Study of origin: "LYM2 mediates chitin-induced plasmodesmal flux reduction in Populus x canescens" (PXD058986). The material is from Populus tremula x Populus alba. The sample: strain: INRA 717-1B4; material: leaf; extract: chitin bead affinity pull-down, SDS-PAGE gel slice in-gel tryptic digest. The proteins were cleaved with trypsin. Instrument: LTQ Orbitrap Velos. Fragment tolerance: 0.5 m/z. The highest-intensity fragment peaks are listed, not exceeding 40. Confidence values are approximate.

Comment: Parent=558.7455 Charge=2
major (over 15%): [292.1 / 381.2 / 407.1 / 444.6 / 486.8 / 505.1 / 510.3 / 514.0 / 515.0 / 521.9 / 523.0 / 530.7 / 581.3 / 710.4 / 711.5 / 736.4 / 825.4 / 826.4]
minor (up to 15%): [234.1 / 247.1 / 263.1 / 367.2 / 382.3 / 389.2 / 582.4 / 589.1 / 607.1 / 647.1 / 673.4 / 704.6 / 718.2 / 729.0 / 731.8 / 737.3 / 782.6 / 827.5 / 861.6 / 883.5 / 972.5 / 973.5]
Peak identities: 234.1 -> y2+, 381.2 -> y3+, 510.3 -> y4+, 581.3 -> y5+, 710.4 -> y6+, 825.4 -> y7+, 972.5 -> y8+, 486.8 -> y8++, 292.1 -> b3+, 407.1 -> b4+, 607.1 -> b6+, 736.4 -> b7+, 883.5 -> b8+, 389.2 -> b4-H2O+, 718.2 -> b7-H2O+, 382.3 -> y3+ M+1, 582.4 -> y5+ M+1, 711.5 -> y6+ M+1, 737.3 -> b7+ M+1, 826.4 -> y7+ M+1, 973.5 -> y8+ M+1
Top candidate: SGFDEAEFSK
Reliability: confident, 99%
Mods: none | Precursor mass error: -0.6 ppm | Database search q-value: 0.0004 | Measured neutral mass: 1115.476 Da